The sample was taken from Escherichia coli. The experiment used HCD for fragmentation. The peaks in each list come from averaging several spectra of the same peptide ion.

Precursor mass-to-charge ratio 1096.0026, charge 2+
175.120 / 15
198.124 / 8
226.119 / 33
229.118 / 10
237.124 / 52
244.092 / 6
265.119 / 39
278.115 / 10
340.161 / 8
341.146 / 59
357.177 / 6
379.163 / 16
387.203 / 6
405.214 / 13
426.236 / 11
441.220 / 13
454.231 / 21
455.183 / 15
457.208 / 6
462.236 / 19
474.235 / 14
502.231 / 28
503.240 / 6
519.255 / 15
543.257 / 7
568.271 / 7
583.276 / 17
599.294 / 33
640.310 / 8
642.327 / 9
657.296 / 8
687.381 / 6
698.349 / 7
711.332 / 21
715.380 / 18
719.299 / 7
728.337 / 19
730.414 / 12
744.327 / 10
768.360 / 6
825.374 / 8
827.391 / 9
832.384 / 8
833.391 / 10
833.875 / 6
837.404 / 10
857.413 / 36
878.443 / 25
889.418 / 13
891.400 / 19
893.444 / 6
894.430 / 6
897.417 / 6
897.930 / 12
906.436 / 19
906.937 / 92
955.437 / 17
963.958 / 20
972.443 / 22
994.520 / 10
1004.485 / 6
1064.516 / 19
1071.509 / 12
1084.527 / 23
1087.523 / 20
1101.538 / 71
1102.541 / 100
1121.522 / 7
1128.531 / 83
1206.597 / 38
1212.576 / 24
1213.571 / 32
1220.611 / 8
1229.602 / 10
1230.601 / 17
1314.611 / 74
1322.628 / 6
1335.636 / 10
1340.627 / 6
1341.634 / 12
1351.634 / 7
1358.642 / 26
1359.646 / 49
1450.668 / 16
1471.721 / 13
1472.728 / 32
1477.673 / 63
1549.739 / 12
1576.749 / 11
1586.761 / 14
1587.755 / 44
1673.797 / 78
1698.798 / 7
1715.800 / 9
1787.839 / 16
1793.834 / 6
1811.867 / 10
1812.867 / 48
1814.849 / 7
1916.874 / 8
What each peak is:
462.236,y3
599.294,y4
728.337,y5
891.400,y6
1004.485,y7
1101.538,y8
1230.601,y9
1359.646,y10
1472.728,y11
1587.755,y12
1715.800,y13
1812.867,y14
906.937,y14 2+
963.958,y15 2+
265.119,b2
379.163,b3
719.299,b6
832.384,b7
1084.527,y8-NH3
1212.576,y9-H2O
1213.571,y9-NH3
1341.634,y10-H2O
1698.798,y13-NH3
897.930,y14-H2O 2+
955.437,y15-NH3 2+
237.124,a2
340.161,internal NPQ
341.146,internal PQD
357.177,internal QDI
454.231,internal PQDI
455.183,internal NPQD
543.257,internal LYEH
583.276,internal PQDIE
640.310,internal PLYEH
Ranking: {"TYNPQDIEQ(deam)PLYEHWEK": "80%", "TYNPQ(deam)DIEQPLYEHWEK": "15%"}
The peaks do not settle the modification site.
Species: Escherichia coli